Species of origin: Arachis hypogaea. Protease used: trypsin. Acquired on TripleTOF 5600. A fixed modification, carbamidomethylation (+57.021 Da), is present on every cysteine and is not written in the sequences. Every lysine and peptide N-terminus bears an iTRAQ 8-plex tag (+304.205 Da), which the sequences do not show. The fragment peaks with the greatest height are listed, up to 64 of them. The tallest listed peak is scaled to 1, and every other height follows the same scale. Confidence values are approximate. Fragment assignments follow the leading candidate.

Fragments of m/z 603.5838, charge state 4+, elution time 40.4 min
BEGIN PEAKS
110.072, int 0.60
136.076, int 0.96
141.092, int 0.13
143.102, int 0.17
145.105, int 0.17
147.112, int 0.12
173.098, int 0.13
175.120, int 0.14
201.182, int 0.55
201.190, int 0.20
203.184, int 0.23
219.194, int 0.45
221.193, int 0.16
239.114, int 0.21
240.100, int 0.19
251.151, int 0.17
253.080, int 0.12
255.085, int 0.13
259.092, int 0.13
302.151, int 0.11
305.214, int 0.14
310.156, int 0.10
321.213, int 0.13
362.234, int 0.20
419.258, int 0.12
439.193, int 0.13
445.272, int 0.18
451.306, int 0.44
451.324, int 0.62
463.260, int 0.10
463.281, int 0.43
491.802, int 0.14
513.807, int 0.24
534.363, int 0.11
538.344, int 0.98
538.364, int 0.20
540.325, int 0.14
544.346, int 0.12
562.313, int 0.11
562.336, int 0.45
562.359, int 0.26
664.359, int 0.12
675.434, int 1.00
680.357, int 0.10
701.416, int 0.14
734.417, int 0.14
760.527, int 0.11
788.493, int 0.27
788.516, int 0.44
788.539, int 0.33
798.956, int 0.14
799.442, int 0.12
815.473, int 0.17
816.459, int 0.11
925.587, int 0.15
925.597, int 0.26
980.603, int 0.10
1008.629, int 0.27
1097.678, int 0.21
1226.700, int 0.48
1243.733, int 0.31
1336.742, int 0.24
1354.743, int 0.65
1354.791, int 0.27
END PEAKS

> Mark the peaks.
451.32: y1+ +K
538.34: y2+ +S
701.42: y3+ +Y
362.23: b1+ +G
463.28: b2+ +T
562.36: b3+ +V
675.43: b4+ +L
788.52: b5+ +I
925.59: b6+ +H
513.81: b7++ +T
1097.68: b8+ +A
1226.70: b9+ +E
1354.74: b10+ +Q
734.42: b11++ +L
798.96: b12++ +E
445.27: b2-H2O+
544.35: b3-H2O+
1008.63: b7-H2O+
540.33: b8-H2O++
1336.74: b10-H2O+
534.36: a3+
760.53: a5+
239.11: int(HT)
251.15: int(IH)
439.19: int(HTAE)
110.07: immonium H
136.08: immonium Y
305.21: intact tag

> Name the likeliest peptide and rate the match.
GTVLIHTAEQLENYSK - 99%

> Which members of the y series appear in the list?
y1, y2 and y3.